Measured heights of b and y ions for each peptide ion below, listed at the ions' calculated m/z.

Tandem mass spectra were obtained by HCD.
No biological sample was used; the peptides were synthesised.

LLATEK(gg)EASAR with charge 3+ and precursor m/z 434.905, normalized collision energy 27
175.119 140 [y_1]
227.175 520 [b_2]
246.156 100 [y_2]
298.213 60 [b_3]
333.188 460 [y_3]
388.206 230 [y_6^2]
404.225 610 [y_4]
452.728 210 [y_7^2]
503.252 480 [y_8^2]
533.268 750 [y_5]
538.770 1000 [y_9^2]
595.312 390 [y_10^2]
775.406 340 [y_6]
904.448 250 [y_7]
1005.496 100 [y_8]

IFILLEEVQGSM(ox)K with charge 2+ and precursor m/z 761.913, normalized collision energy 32
147.113 20 [y_1]
261.160 1000 [b_2]
294.148 50 [y_2]
374.244 500 [b_3]
381.180 50 [y_3]
438.202 210 [y_4]
487.328 160 [b_4]
566.260 110 [y_5]
600.412 20 [b_5]
665.329 120 [y_6]
729.455 10 [b_6]
794.371 140 [y_7]
858.497 20 [b_7]
923.414 320 [y_8]
1036.498 320 [y_9]
1149.582 230 [y_10]
1262.666 100 [y_11]
1409.734 10 [y_12]

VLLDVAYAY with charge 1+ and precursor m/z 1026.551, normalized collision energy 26
182.081 10 [y_1]
213.160 200 [b_2]
253.118 80 [y_2]
326.244 90 [b_3]
416.182 100 [y_3]
441.271 1000 [b_4]
487.219 60 [y_4]
540.339 500 [b_5]
586.287 50 [y_5]
611.376 940 [b_6]
774.440 440 [b_7]
814.398 20 [y_7]
845.477 300 [b_8]

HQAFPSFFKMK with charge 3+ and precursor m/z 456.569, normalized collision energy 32
147.113 110 [y_1]
242.619 20 [b_4^2]
266.125 480 [b_2]
277.162 60 [y_4^2]
278.153 240 [y_2]
337.162 640 [b_3]
350.696 10 [y_5^2]
406.248 230 [y_3]
442.739 140 [y_7^2]
484.230 1000 [b_4]
553.317 340 [y_4]
668.315 90 [b_6]
700.385 270 [y_5]
787.417 340 [y_6]
815.383 30 [b_7]
884.470 130 [y_7]

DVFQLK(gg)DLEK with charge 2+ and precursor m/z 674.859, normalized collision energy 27
147.113 130 [y_1]
215.103 340 [b_2]
362.171 140 [b_3]
389.239 90 [y_3]
490.230 170 [b_4]
494.277 90 [y_7^2]
504.266 220 [y_4]
567.811 1000 [y_8^2]
603.314 110 [b_5]
617.346 60 [y_9^2]
746.404 590 [y_5]
845.452 50 [b_6]
859.488 760 [y_6]
960.479 40 [b_7]
987.547 420 [y_7]
1073.563 20 [b_8]
1134.615 450 [y_8]
1202.605 50 [b_9]

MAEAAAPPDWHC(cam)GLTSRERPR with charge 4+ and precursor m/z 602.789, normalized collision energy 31
175.119 40 [y_1]
203.085 150 [b_2]
272.172 10 [y_2]
332.127 100 [b_3]
403.165 20 [b_4]
474.202 20 [b_5]
518.928 50 [y_12^3]
536.305 20 [y_9^2]
557.271 30 [y_13^3]
589.622 170 [y_14^3]
621.973 1000 [y_15^3]
645.652 70 [y_16^3]
684.849 60 [y_11^2]
693.010 20 [y_18^3]
777.889 110 [y_12^2]
835.402 70 [y_13^2]
883.929 220 [y_14^2]
932.455 200 [y_15^2]
967.974 20 [y_16^2]
1003.492 20 [y_17^2]

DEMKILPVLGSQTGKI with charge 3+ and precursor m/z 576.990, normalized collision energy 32
132.102 140 [y_1]
245.077 240 [b_2]
260.197 140 [y_2]
273.666 20 [y_5^2]
317.182 30 [y_6^2]
317.218 180 [y_3]
345.693 20 [y_7^2]
365.694 50 [b_6^2]
376.117 60 [b_3]
402.235 110 [y_8^2]
414.220 380 [b_7^2]
418.266 290 [y_4]
463.754 30 [b_8^2]
500.295 90 [y_10^2]
504.212 100 [b_4]
520.296 20 [b_9^2]
546.325 80 [y_5]
548.807 20 [b_10^2]
617.296 290 [b_5]
633.357 210 [y_6]
690.378 1000 [y_7]
730.380 650 [b_6]
742.947 10 [y_14^2]
803.462 490 [y_8]
827.433 40 [b_7]
902.531 50 [y_9]
926.502 500 [b_8]
999.583 40 [y_10]
1039.586 20 [b_9]

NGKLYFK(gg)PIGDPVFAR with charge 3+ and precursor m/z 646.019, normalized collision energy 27
172.072 20 [b_2]
175.119 50 [y_1]
295.176 60 [y_5^2]
300.167 80 [b_3]
393.224 40 [y_3]
413.251 140 [b_4]
483.264 140 [b_7^2]
486.269 340 [y_9^2]
531.790 50 [b_8^2]
576.314 110 [b_5]
588.332 90 [b_9^2]
589.346 730 [y_5]
607.338 130 [y_10^2]
674.356 40 [b_11^2]
680.872 40 [y_11^2]
704.373 100 [y_6]
723.382 200 [b_6]
761.394 660 [y_7]
762.404 220 [y_12^2]
818.946 130 [y_13^2]
874.478 150 [y_8]
911.504 70 [y_15^2]
965.520 260 [b_7]
971.531 1000 [y_9]

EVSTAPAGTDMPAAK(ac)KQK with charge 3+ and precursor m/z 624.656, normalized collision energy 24
229.118 70 [b_2]
488.235 10 [b_5]
608.821 30 [y_11^2]
644.340 30 [y_12^2]
692.866 1000 [y_13^2]
728.385 220 [y_14^2]
778.909 80 [y_15^2]
812.499 30 [y_7]
822.425 450 [y_16^2]
943.539 30 [y_8]

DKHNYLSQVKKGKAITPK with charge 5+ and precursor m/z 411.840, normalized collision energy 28
147.113 250 [y_1]
173.110 20 [y_3^2]
191.098 210 [b_3^2]
229.652 50 [y_4^2]
244.129 70 [b_2]
244.166 500 [y_2]
248.119 130 [b_4^2]
329.651 200 [b_5^2]
345.213 430 [y_3]
357.729 40 [y_7^2]
381.188 150 [b_3]
386.193 120 [b_6^2]
428.938 1000 [y_12^3]
429.709 40 [b_7^2]
458.297 110 [y_4]
466.633 910 [y_13^3]
485.824 190 [y_9^2]
493.738 130 [b_8^2]
495.231 90 [b_4]
509.619 110 [b_13^3]
520.987 200 [y_14^3]
529.334 150 [y_5]
533.298 80 [b_14^3]
535.358 200 [y_10^2]
570.993 60 [b_15^3]
599.388 70 [y_11^2]
604.676 180 [b_16^3]
642.904 320 [y_12^2]
658.294 60 [b_5]
699.446 70 [y_13^2]
714.451 40 [y_7]
842.546 30 [y_8]

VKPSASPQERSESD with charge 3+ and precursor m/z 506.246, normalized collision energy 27
134.045 520 [y_1]
221.077 400 [y_2]
228.171 420 [b_2]
334.192 110 [b_7^2]
462.743 60 [b_9^2]
474.207 1000 [y_8^2]
483.293 70 [b_5]
570.325 240 [b_6]
593.253 150 [y_5]
645.284 600 [y_12^2]
648.831 360 [b_12^2]
692.347 290 [b_13^2]
722.295 470 [y_6]
850.354 110 [y_7]
947.406 270 [y_8]

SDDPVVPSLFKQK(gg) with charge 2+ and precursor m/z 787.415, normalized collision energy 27
261.156 20 [y_1]
318.093 40 [b_3]
389.214 20 [y_2]
415.146 90 [b_4]
481.277 20 [y_7^2]
514.214 240 [b_5]
517.309 40 [y_3]
530.811 20 [y_8^2]
613.283 330 [b_6]
628.872 80 [y_10^2]
664.378 40 [y_4]
777.462 20 [y_5]
864.494 30 [y_6]
961.547 1000 [y_7]
1060.615 100 [y_8]
1159.683 20 [y_9]
1256.736 20 [y_10]
1313.674 20 [b_12]

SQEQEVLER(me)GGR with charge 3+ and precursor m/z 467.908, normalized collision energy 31
175.119 20 [y_1]
216.098 160 [b_2]
230.143 30 [y_4^2]
289.162 20 [y_3]
294.664 20 [y_5^2]
345.140 20 [b_3]
351.206 70 [y_6^2]
400.741 130 [y_7^2]
465.262 180 [y_8^2]
529.291 310 [y_9^2]
557.280 10 [b_9^2]
593.812 1000 [y_10^2]
657.842 20 [y_11^2]

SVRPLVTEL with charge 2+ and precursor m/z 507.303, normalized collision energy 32
132.102 430 [y_1]
187.108 40 [b_2]
261.145 50 [y_2]
277.176 20 [b_5^2]
326.711 20 [b_6^2]
343.209 300 [b_3]
362.192 60 [y_3]
377.235 40 [b_7^2]
441.756 40 [b_8^2]
553.346 430 [b_5]
652.414 1000 [b_6]
753.462 580 [b_7]
827.499 60 [y_7]
882.504 780 [b_8]